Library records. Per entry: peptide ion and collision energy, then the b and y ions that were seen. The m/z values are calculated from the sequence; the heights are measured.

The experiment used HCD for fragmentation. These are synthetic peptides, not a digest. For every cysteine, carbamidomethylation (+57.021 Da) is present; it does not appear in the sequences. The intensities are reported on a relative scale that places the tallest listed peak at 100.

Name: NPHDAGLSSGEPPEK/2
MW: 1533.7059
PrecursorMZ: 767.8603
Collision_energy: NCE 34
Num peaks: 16
147.1128 5 y(1)
276.1554 2 y(2)
349.1619 4 b(3)
373.2082 17 y(3)
470.2609 100 y(4)
535.2260 1 b(5)
662.3124 57 y(13)(2+)
710.8388 6 y(14)(2+)
743.3570 5 y(7)
830.3890 10 y(8)
943.4731 2 y(9)
1000.4946 10 y(10)
1065.4596 5 b(11)
1071.5317 15 y(11)
1186.5586 19 y(12)
1323.6176 4 y(13)

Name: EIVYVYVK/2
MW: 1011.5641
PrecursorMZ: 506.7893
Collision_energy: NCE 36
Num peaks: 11
147.1128 61 y(1)
243.1339 28 b(2)
246.1812 68 y(2)
336.1918 2 y(5)(2+)
342.2024 3 b(3)
409.2445 100 y(3)
505.2657 1 b(4)
508.3130 66 y(4)
671.3763 81 y(5)
770.4447 35 y(6)
883.5287 1 y(7)

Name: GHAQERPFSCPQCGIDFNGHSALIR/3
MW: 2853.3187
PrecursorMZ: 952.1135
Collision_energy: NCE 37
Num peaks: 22
175.1190 44 y(1)
195.0876 100 b(2)
266.1248 28 b(3)
288.2030 7 y(2)
394.1833 6 b(4)
401.2871 9 y(3)
472.3242 11 y(4)
523.2260 6 b(5)
559.3562 21 y(5)
565.2911 6 y(10)(2+)
585.7591 19 b(10)(2+)
679.3270 17 b(6)
696.4152 11 y(6)
753.4366 31 y(7)
863.3829 6 b(15)(2+)
867.4796 20 y(8)
1014.5479 41 y(9)
1129.5748 39 y(10)
1170.5109 14 b(10)
1242.6589 6 y(11)
1299.6804 22 y(12)
1459.7111 14 y(13)

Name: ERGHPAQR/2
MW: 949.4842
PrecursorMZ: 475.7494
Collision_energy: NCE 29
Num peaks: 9
175.1190 47 y(1)
286.1510 21 b(2)
388.6935 5 b(7)(2+)
411.2281 100 y(7)(2+)
471.2674 32 y(4)
480.2314 19 b(4)
648.3212 8 b(6)
665.3478 29 y(6)
776.3798 22 b(7)

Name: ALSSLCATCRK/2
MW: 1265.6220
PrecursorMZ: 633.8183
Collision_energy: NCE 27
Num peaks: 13
147.1128 11 y(1)
185.1284 29 b(2)
272.1605 6 b(3)
359.1925 8 b(4)
498.2417 36 y(8)(2+)
541.7577 100 y(9)(2+)
564.2922 18 y(4)
598.2997 7 y(10)(2+)
635.3293 28 y(5)
795.3600 58 y(6)
908.4441 21 y(7)
995.4761 23 y(8)
1082.5082 47 y(9)

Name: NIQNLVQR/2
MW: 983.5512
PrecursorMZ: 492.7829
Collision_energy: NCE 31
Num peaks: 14
175.1190 15 y(1)
228.1343 17 b(2)
258.1686 1 y(4)(2+)
303.1775 13 y(2)
356.1928 7 b(3)
379.2194 2 y(6)(2+)
402.2459 16 y(3)
435.7614 1 y(7)(2+)
470.2358 2 b(4)
515.3300 12 y(4)
583.3198 2 b(5)
629.3729 44 y(5)
757.4315 100 y(6)
870.5156 1 y(7)

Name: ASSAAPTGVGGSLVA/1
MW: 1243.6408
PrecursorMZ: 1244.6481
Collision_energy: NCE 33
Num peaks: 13
159.0764 13 b(2)
246.1084 14 b(3)
317.1456 45 b(4)
388.1827 41 b(5)
485.2354 15 b(6)
586.2831 6 b(7)
643.3046 18 b(8)
659.3723 9 y(8)
742.3730 36 b(9)
799.3945 9 b(10)
856.4159 11 b(11)
857.4727 100 y(10)
928.5098 18 y(11)